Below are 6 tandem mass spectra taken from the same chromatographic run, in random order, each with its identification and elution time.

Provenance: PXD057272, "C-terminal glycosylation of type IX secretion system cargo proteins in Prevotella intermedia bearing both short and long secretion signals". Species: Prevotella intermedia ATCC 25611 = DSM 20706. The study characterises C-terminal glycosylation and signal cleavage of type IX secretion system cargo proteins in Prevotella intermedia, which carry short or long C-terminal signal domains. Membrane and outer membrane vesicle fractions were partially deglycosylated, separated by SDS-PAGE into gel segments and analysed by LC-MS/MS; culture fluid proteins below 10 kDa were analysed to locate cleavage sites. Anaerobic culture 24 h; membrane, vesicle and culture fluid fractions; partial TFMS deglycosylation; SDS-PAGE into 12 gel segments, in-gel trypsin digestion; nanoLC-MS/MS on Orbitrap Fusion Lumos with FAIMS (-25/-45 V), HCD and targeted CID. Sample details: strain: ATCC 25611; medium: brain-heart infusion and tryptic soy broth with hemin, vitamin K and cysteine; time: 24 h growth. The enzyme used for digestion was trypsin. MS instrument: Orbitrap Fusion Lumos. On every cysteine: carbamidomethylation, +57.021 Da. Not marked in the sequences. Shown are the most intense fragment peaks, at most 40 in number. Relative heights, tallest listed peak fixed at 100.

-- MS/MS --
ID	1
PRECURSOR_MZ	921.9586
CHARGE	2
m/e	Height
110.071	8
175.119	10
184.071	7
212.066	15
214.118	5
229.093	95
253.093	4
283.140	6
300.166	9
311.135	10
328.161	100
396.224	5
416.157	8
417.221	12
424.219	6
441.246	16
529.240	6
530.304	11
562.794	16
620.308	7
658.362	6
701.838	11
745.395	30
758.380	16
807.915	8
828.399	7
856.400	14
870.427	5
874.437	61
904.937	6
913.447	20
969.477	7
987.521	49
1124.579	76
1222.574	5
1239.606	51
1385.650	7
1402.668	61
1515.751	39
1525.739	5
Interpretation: NNVLYDHIESQIQNR (prob. 99%)
Peak identities: imm. H = 110.07, y(1) = 175.12, b(2)-NH3 = 212.07, internal NV = 214.12, b(2) = 229.09, internal DH = 253.09, a(3) = 300.17, b(3)-NH3 = 311.14, b(3) = 328.16, internal YDH = 416.16, y(3) = 417.22, b(4)-NH3 = 424.22, b(4) = 441.25, internal LYDH = 529.24, y(4) = 530.30, y(9)++ = 562.79, y(10)++ = 620.31, y(5) = 658.36, y(11)++ = 701.84, y(6) = 745.40, y(12)++ = 758.38, y(13)++ = 807.92, a(7) = 828.40, b(7) = 856.40, y(7) = 874.44, precursor-NH3++ = 913.45, b(8) = 969.48, y(8) = 987.52, y(9) = 1124.58, y(10)-NH3 = 1222.57, y(10) = 1239.61, y(11)-NH3 = 1385.65, y(11) = 1402.67, y(12) = 1515.75
Eluted at 35.8 min

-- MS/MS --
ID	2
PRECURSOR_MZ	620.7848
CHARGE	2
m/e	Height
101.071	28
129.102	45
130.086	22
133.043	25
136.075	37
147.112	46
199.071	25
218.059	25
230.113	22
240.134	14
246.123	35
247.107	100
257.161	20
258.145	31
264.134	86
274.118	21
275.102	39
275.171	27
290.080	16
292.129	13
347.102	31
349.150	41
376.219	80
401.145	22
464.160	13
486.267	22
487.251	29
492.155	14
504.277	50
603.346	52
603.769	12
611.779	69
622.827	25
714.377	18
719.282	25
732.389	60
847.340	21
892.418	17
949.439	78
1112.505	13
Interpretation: QYGCEVQTQK (prob. 99%)
Peak identities: a(1) = 101.07, y(1)-H2O = 129.10, y(1)-NH3 = 130.09, imm. C(cam) = 133.04, imm. Y = 136.08, y(1) = 147.11, internal GC = 218.06, internal QT = 230.11, y(2)-H2O = 257.16, y(2)-NH3 = 258.15, a(2) = 264.13, b(2)-H2O = 274.12, b(2)-NH3 = 275.10, y(2) = 275.17, internal CE = 290.08, b(2) = 292.13, internal GCE = 347.10, b(3) = 349.15, y(3) = 376.22, y(4)-H2O = 486.27, y(4)-NH3 = 487.25, b(4)-NH3 = 492.16, y(4) = 504.28, y(5) = 603.35, precursor-H2O++ = 611.78, y(6)-H2O = 714.38, b(6)-H2O = 719.28, y(6) = 732.39, b(7)-H2O = 847.34, y(7) = 892.42, y(8) = 949.44, y(9) = 1112.51
Eluted at 20.9 min

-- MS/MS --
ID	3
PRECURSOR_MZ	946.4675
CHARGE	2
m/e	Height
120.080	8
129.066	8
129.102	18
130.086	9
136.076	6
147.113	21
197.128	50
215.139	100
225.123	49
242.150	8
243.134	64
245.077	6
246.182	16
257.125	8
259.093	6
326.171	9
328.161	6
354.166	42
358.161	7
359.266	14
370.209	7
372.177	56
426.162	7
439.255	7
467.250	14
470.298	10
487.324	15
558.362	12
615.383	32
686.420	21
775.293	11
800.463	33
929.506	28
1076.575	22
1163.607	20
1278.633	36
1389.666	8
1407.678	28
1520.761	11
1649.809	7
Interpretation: EIELEDSFENAGAQLVK (prob. 99%)
Peak identities: imm. F = 120.08, internal AG = 129.07, y(1)-H2O = 129.10, y(1)-NH3 = 130.09, y(1) = 147.11, a(2) = 215.14, b(2)-H2O = 225.12, internal QL = 242.15, b(2) = 243.13, internal ED = 245.08, y(2) = 246.18, internal GAQ = 257.13, internal AGAQ = 328.16, b(3)-H2O = 354.17, internal LED = 358.16, y(3) = 359.27, internal GAQL = 370.21, b(3) = 372.18, b(4)-H2O = 467.25, y(4)-NH3 = 470.30, y(4) = 487.32, y(5) = 558.36, y(6) = 615.38, y(7) = 686.42, y(8) = 800.46, y(9) = 929.51, y(10) = 1076.58, y(11) = 1163.61, y(12) = 1278.63, y(13)-H2O = 1389.67, y(13) = 1407.68, y(14) = 1520.76, y(15) = 1649.81
Eluted at 47.2 min

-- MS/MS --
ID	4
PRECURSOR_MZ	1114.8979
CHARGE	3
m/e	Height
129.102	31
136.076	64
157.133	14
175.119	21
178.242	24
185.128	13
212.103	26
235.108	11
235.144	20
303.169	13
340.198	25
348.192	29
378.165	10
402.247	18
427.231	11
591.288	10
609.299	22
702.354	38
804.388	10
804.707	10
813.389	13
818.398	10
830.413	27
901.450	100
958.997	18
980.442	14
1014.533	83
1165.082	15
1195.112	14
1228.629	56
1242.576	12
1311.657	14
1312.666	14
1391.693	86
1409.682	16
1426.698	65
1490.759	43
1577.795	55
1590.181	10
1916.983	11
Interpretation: LAYVDQQHKDIDPNKSVYDVIAQGNENIR (prob. 99%)
Peak identities: imm. Y = 136.08, a(2) = 157.13, y(1) = 175.12, b(2) = 185.13, internal PN = 212.10, internal AY = 235.11, internal PNK = 340.20, b(3) = 348.19, internal YVD = 378.17, y(3) = 402.25, internal PNKS = 427.23, b(10)-NH3++ = 591.29, y(6) = 702.35, y(7)-NH3 = 813.39, b(7) = 818.40, y(7) = 830.41, y(8) = 901.45, y(17)++ = 959.00, y(9) = 1014.53, b(20)++ = 1165.08, y(11) = 1228.63, y(12) = 1391.69, b(12)-NH3 = 1409.68, b(12) = 1426.70, y(13) = 1490.76, y(14) = 1577.80, y(17) = 1916.98
Eluted at 38.0 min

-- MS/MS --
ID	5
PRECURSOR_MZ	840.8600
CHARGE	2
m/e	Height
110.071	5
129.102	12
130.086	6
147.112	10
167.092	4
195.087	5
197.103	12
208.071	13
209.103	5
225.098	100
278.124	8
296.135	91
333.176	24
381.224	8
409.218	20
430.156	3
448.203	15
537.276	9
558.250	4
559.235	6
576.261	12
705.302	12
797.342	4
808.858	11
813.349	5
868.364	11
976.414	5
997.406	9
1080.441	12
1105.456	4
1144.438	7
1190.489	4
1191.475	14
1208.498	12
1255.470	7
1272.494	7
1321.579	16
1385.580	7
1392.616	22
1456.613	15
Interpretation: SHAIQM[Oxidation]EYEQDGEK (prob. 99%)
Peak identities: imm. H = 110.07, y(1)-H2O = 129.10, y(1)-NH3 = 130.09, y(1) = 147.11, a(2) = 197.10, internal HA = 209.10, b(2) = 225.10, b(3)-H2O = 278.12, b(3) = 296.14, y(3) = 333.18, a(4) = 381.22, b(4) = 409.22, internal EQDG = 430.16, y(4) = 448.20, b(5) = 537.28, y(5)-H2O = 558.25, y(5)-NH3 = 559.24, y(5) = 576.26, y(6) = 705.30, y(13)++ = 797.34, precursor-CH4SO++ = 808.86, b(7) = 813.35, y(7) = 868.36, b(8) = 976.41, y(8) = 997.41, y(9)-CH4SO = 1080.44, b(9) = 1105.46, y(9) = 1144.44, y(10)-CH4SO = 1208.50, y(10)-NH3 = 1255.47, y(10) = 1272.49, y(11)-CH4SO = 1321.58, y(11) = 1385.58, y(12)-CH4SO = 1392.62, y(12) = 1456.61
Eluted at 21.4 min

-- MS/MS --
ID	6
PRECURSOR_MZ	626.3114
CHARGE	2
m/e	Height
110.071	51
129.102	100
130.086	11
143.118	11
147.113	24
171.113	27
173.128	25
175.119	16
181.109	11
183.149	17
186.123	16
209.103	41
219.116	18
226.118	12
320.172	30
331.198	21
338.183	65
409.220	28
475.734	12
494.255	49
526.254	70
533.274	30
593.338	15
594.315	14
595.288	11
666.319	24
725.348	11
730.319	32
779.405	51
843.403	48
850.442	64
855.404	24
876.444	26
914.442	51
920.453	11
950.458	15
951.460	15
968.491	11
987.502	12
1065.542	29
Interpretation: SIHALASM[Oxidation]SYR (prob. 99%)
Peak identities: imm. H = 110.07, a(2) = 173.13, y(1) = 175.12, b(3)-H2O = 320.17, b(3) = 338.18, b(4) = 409.22, y(9)-CH4SO++ = 494.26, y(9)++ = 526.25, b(6) = 593.34, precursor-CH4SO++ = 594.32, y(5)-CH4SO = 595.29, y(6)-CH4SO = 666.32, y(6) = 730.32, y(7)-CH4SO = 779.41, y(7) = 843.40, y(8)-CH4SO = 850.44, b(9) = 914.44, y(9)-CH4SO = 987.50
Eluted at 24.5 min